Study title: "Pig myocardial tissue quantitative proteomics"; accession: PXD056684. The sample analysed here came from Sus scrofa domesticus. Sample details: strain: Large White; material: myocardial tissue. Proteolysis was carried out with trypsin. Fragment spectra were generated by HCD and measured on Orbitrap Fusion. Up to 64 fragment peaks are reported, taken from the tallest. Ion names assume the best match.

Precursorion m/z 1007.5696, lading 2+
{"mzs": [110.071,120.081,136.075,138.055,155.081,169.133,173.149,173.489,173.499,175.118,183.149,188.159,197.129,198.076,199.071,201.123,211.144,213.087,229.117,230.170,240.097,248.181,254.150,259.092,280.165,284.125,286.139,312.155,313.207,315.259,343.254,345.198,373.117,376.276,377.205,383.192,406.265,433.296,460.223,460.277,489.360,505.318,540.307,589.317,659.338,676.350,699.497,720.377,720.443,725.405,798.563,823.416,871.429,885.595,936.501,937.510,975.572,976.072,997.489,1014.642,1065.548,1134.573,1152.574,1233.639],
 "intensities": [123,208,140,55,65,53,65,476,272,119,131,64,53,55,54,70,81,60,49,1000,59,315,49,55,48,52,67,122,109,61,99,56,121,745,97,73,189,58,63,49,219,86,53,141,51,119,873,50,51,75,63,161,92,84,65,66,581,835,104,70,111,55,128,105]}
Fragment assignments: whole tag at 230.170, y4 at 699.497, prec-CH4SO^2+ iso1 at 976.072, y1 at 376.276, prec-CH4SO^2+ at 975.572, y2 at 489.360, immonium F at 120.081, b5-CH4SO at 823.416, b3-CH4SO at 589.317, b8-CH4SO at 1152.574, b4-CH4SO at 676.350, b7-CH4SO at 1065.548, b1 at 377.205, y6 at 885.595, y7 at 1014.642, b6-CH4SO iso1 at 937.510, b6-CH4SO at 936.501, y5 at 798.563, b2-CH4SO at 460.277
Sequence: [TMT6plex]-M[Oxidation]FESFIESVPLLK[TMT6plex] - 99%
Mods: a TMT 6/10/11-plex tag on the N-terminus, oxidation on M1 and a TMT 6/10/11-plex tag on K13
Formula: C89[13C]8H154N16[15N]2O25S
Monoisotopic mass: 2013.1262 Da
Intensity explained: 57%
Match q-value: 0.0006
Precursor neutral mass: 2013.125 Da
Order taken from the database: F2-I6, P10-L11